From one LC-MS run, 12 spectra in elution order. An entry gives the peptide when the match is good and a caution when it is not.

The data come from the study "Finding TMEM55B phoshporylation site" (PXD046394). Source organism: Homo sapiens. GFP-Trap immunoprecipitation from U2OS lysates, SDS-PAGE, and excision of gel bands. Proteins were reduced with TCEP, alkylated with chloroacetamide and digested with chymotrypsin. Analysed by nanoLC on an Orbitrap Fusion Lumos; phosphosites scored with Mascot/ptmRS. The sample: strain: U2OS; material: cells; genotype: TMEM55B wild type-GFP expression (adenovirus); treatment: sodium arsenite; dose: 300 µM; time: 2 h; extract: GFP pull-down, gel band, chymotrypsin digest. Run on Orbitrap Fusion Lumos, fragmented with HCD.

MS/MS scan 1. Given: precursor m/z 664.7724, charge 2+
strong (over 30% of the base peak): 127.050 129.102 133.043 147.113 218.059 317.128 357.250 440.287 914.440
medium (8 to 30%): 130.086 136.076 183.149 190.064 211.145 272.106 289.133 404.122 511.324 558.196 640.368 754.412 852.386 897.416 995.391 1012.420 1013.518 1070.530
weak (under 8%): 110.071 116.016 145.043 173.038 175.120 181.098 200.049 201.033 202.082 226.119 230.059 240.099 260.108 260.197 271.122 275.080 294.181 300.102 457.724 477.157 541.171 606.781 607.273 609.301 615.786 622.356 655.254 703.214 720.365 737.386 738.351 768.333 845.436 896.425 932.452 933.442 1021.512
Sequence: C[Carbamidomethyl]GVC[Carbamidomethyl]NEAT[Phospho]PIK
Reliability: very high
Other contenders: none found
Precursor error: +0.1 ppm
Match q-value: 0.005
Precursor neutral mass: 1327.530 Da
Residues the ladder does not order: C1-G2, A7-T8
Peak identities:
129.10,y1-H2O
130.09,y1-NH3
133.04,a1
147.11,y1
183.15,internal PI-CO
190.06,a2
200.05,b2-H2O
211.15,internal PI
218.06,b2
260.11,internal VC[Carbamidomethyl]
260.20,y2
275.08,internal C[Carbamidomethyl]N
289.13,a3
317.13,b3
357.25,y3
404.12,internal C[Carbamidomethyl]NE
440.29,y4-H3PO4
457.72,y8-H3PO4(2+)
477.16,b4
511.32,y5-H3PO4
609.30,y5
615.79,p-H3PO4(2+)
640.37,y6-H3PO4
703.21,b6-NH3
738.35,y6
754.41,y7-H3PO4
852.39,y7
914.44,y8-H3PO4
995.39,y8-NH3
1012.42,y8
1013.52,y9-H3PO4
1070.53,y10-H3PO4

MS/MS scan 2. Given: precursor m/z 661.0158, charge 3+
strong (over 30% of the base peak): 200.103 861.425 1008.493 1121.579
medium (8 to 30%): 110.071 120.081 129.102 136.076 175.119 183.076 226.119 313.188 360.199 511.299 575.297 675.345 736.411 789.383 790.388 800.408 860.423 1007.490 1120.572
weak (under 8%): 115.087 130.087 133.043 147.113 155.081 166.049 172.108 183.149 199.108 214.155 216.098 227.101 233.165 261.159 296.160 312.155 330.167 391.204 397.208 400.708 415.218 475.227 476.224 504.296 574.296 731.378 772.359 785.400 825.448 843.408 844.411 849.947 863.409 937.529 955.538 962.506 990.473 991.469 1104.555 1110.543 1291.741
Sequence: LGPVHPGPLSPEPQPM[Oxidation]GVR
Reliability: low
Other contenders: none found
Precursor neutral mass: 1980.026 Da
Peak identities:
110.07,immonium H
175.12,y1
400.71,y7(2+)
504.30,b5
511.30,y5-CH4SO
575.30,y5
736.41,y7-CH4SO
800.41,y7
937.53,b10-H2O
955.54,b10
962.51,y9-CH4SO
1008.49,y9-H2O

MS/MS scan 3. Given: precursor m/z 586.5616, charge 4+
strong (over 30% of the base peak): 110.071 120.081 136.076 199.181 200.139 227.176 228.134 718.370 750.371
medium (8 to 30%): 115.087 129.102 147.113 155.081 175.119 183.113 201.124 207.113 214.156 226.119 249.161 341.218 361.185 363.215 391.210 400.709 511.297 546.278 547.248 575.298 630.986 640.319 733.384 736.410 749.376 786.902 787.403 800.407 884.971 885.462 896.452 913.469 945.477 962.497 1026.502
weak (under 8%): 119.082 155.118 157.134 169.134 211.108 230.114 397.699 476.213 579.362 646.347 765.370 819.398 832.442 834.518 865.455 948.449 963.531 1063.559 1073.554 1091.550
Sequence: no confident match
Precursor neutral mass: 2342.217 Da

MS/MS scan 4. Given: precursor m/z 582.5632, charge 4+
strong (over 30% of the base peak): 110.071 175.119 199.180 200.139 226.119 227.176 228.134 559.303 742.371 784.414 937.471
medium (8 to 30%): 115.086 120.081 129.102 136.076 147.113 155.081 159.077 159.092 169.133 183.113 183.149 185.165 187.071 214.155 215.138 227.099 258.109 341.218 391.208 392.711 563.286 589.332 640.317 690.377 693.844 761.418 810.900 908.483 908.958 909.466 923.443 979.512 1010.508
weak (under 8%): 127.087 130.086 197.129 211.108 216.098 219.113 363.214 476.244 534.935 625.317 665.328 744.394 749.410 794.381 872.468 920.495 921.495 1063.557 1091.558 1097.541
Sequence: unassigned
Precursor neutral mass: 2326.224 Da

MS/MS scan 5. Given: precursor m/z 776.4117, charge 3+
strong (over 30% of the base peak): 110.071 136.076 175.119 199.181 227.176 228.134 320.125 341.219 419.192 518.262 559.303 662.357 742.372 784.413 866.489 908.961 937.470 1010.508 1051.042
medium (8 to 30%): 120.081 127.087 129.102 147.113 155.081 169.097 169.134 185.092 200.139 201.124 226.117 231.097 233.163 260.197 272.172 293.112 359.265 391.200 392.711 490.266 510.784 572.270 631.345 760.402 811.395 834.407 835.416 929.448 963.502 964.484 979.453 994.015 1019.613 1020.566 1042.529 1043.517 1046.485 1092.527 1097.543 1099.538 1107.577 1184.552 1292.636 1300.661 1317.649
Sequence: unassigned
Precursor neutral mass: 2326.213 Da

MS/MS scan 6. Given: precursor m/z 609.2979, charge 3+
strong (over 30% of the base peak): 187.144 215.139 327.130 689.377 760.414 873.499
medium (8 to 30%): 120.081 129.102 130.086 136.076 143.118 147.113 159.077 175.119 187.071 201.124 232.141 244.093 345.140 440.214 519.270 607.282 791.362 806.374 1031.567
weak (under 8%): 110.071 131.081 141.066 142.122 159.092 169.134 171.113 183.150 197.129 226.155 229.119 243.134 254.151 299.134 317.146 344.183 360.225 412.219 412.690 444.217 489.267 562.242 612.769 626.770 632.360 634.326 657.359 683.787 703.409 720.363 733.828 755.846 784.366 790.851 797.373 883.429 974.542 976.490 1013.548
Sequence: TITLEVEPSDTIENVK + a potassium ion in place of a proton (+37.956 Da) (site open)
Reliability: low
Other contenders: none found
Precursor neutral mass: 1824.872 Da
Peak identities:
129.10,y1-H2O
130.09,y1-NH3
147.11,y1
187.14,a2
197.13,b2-H2O
215.14,b2
344.18,internal TIE
360.23,y3
489.27,y4
703.41,y6
755.85,y13(2+)
797.37,y14-H2O(2+)
806.37,y14(2+)

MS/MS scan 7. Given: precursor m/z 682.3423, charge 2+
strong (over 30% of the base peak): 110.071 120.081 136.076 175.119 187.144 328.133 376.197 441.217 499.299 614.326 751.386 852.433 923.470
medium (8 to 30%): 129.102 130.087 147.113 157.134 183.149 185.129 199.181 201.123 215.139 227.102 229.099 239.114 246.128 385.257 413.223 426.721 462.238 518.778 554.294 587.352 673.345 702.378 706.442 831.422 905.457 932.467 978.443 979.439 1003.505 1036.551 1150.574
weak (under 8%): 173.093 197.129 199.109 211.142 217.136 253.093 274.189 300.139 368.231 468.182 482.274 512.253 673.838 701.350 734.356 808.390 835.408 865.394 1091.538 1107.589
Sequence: C[Pyro-carbamidomethyl]LALATHDNPLR
Reliability: moderate
Other contenders: none found
Precursor neutral mass: 1362.670 Da
Peak identities:
110.07,immonium H
157.13,internal LA-CO
173.09,internal AT
175.12,y1
185.13,internal LA
229.10,a2
239.11,internal TH
253.09,internal HD
300.14,a3
328.13,b3
368.23,y3-NH3
376.20,y6(2+)
385.26,y3
413.22,a4
426.72,y7(2+)
441.22,b4
462.24,y8(2+)
468.18,internal THDN
482.27,y4-NH3
499.30,y4
512.25,b5
518.78,y9(2+)
554.29,y10(2+)
614.33,y5
673.35,p-H2O(2+)
734.36,y6-NH3
751.39,y6
835.41,y7-NH3
852.43,y7
865.39,b8
905.46,y8-H2O
923.47,y8
979.44,b9
1036.55,y9
1107.59,y10

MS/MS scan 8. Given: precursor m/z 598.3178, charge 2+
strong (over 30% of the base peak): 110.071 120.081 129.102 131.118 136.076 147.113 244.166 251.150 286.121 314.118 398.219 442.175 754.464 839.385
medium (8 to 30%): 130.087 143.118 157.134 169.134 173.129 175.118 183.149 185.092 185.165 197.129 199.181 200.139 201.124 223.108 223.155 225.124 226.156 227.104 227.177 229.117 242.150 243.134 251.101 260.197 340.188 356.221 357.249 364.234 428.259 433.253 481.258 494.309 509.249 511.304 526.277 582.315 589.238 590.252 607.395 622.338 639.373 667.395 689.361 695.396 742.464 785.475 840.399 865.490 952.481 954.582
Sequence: C[Pyro-carbamidomethyl]GIQFLHLPK
Reliability: moderate
Other contenders: none found
Precursor neutral mass: 1194.621 Da
Peak identities:
110.07,immonium H
120.08,immonium F
129.10,y1-H2O
130.09,y1-NH3
147.11,y1
223.16,internal LH-CO
226.16,y2-H2O
242.15,internal IQ
244.17,y2
251.15,internal LH
286.12,a3
314.12,b3
357.25,y3
364.23,internal LHL
398.22,internal FLH
433.25,y7-NH3(2+)
442.18,b4
494.31,y4
511.30,internal FLHL
526.28,internal QFLH
589.24,b5
607.40,y5
754.46,y6
839.39,b7
865.49,y7-NH3
952.48,b8

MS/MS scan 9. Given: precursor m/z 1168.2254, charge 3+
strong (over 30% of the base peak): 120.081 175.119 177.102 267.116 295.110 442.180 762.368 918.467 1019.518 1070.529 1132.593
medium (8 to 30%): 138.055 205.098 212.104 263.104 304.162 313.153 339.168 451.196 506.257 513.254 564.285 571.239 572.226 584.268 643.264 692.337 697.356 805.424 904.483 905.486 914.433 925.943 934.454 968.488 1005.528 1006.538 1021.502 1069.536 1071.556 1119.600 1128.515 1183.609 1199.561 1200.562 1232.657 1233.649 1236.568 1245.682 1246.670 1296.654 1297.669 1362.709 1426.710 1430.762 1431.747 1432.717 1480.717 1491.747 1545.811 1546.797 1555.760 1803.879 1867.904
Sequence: MYFVPPPYELSESQASEN[Deamidated]GQLITGVQQTTER at M+2
Reliability: high
Other contenders: none found
Precursor neutral mass: 3501.654 Da (M+2 peak)
Residues the ladder does not order: M1-Y2, P5-E17, G19-Q20, G24-V25
Peak identities:
120.08,immonium F
175.12,y1
267.12,a2
295.11,b2
304.16,y2
442.18,b3
506.26,y4
697.36,internal PPPYEL
762.37,y6
918.47,y8
1019.52,y9
1132.59,y10
1245.68,y11
1430.76,y13
1480.72,y27(2+)
1545.81,y14

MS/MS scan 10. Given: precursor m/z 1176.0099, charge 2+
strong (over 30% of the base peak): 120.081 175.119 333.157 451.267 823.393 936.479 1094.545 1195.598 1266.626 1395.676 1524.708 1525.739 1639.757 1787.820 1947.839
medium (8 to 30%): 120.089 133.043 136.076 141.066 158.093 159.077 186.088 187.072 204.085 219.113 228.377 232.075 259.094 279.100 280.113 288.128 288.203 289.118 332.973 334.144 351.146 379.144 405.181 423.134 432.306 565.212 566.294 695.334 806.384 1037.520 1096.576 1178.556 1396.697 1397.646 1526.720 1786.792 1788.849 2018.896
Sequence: N[Deamidated]AFAC[Carbamidomethyl]FDEEATGTIQEDYLR
Reliability: high
Other contenders: none found
Precursor error: -0.3 ppm
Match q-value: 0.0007
Precursor neutral mass: 2350.005 Da
Residues the ladder does not order: N1-A2
Peak identities:
120.08,immonium F
133.04,immonium C(cam)
136.08,immonium Y
158.09,y1-NH3
159.08,a2
175.12,y1
187.07,b2
219.11,internal AF
232.08,internal AC[Carbamidomethyl]
259.09,internal EE
279.10,internal DY
288.20,y2
334.14,b3
379.14,internal FAC[Carbamidomethyl]
405.18,b4
423.13,internal C[Carbamidomethyl]FD
451.27,y3
565.21,b5
566.29,y4
695.33,y5
823.39,y6
936.48,y7
1037.52,y8
1094.55,y9
1178.56,y10-NH3
1195.60,y10
1266.63,y11
1395.68,y12
1524.71,y13
1639.76,y14
1786.79,y15

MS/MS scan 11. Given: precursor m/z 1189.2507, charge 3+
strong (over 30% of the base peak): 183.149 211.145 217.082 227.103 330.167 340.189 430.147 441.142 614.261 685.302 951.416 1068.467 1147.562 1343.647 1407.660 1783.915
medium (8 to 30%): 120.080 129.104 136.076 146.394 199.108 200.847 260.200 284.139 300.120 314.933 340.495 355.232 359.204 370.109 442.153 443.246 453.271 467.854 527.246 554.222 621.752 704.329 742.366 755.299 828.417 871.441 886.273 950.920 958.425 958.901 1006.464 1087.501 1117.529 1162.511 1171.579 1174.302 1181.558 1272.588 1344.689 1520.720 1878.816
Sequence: SELLFPSDVQTLSTGEPLELPELGC[Carbamidomethyl]VEM[Oxidation]TDLK at M+2
Reliability: high
Other contenders: none found
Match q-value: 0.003
Precursor neutral mass: 3564.730 Da (M+2 peak)
Residues the ladder does not order: S1-E2, F5-L12, S13-E19, P21-E22, G24-D30, L31-K32
Peak identities:
120.08,immonium F
129.10,y1-H2O
217.08,b2
260.20,y2
300.12,internal PSD
330.17,b3
340.19,internal EPL
443.25,b4
453.27,internal PLEL
527.25,internal PSDVQ
704.33,y12(2+)
1068.47,y9
1117.53,y20(2+)
1181.56,y10
1343.65,y12-CH4SO
1407.66,y12
1520.72,y13

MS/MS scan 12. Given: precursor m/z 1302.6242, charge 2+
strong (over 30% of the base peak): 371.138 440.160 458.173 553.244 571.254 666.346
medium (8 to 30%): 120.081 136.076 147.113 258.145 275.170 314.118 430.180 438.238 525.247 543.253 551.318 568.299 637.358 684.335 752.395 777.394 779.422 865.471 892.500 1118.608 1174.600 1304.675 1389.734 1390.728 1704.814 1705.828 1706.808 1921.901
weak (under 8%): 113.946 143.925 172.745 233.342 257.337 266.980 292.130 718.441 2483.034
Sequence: C[Pyro-carbamidomethyl]AVGSILSEGEESPSPELIDLYQK
Reliability: moderate
Other contenders: none found
Precursor neutral mass: 2603.234 Da
Peak identities:
136.08,immonium Y
147.11,y1
258.15,y2-NH3
275.17,y2
292.13,internal YQ
314.12,b3
371.14,b4
438.24,y3
440.16,b5-H2O
458.17,b5
551.32,y4
553.24,b6-H2O
568.30,internal PELID
571.25,b6
637.36,internal PSPELI
666.35,y5
684.34,b7
779.42,y6
892.50,y7
1118.61,y9
1389.73,y12
1390.73,y12 iso1
1704.81,y15
1705.83,y15 iso1